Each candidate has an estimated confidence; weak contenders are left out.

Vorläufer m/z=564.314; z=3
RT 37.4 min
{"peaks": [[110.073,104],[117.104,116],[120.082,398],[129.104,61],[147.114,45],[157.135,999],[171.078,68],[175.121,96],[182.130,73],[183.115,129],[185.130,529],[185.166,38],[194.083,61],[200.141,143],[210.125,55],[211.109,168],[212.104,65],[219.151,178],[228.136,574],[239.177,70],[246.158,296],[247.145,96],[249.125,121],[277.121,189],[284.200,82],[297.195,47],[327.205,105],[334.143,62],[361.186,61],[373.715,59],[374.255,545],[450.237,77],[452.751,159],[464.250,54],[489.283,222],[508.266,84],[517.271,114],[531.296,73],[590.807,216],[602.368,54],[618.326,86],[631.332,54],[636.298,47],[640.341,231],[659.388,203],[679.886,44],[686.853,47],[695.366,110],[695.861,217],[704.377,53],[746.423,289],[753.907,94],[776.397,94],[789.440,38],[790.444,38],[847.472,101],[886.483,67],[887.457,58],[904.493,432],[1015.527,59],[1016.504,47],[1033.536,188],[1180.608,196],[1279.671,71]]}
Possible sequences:
1. AIVQVFEGTSGIDARK (confidence 99%)
Mods: none
Molecular formula: C74H123N21O24
From protein: V-type proton ATPase subunit B, kidney isoform (ATP6V1B1, P15313)
Residues: 88-103
Peak labels:
- 120.082: F immonium
- 129.104: y1-H2O+
- 147.114: y1+
- 157.135: a2+
- 185.130: b2+
- 200.141: int VQ-CO
- 219.151: int VF-CO
- 228.136: int VQ
- 247.145: int VF
- 249.125: int FE-CO
- 277.121: int FE
- 284.200: b3+
- 327.205: int VQV
- 334.143: int FEG
- 373.715: y7++
- 374.255: y3+
- 452.751: y9++
- 489.283: y4+
- 508.266: y10-H2O++
- 517.271: y10++
- 590.807: y11++
- 602.368: y5+
- 631.332: y12-H2O++
- 640.341: y12++
- 659.388: y6+
- 695.366: y13-H2O++
- 695.861: y13-NH3++
- 704.377: y13++
- 746.423: y7+
- 753.907: y14++
- 847.472: y8+
- 886.483: y9-H2O+
- 904.493: y9+
- 1015.527: b10-NH3+
- 1016.504: y10-NH3+
- 1033.536: y10+
- 1180.608: y11+
- 1279.671: y12+

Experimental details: The origin of the sample is Homo sapiens. Enzymatic digestion was performed using trypsin. Fragmentation was carried out by HCD.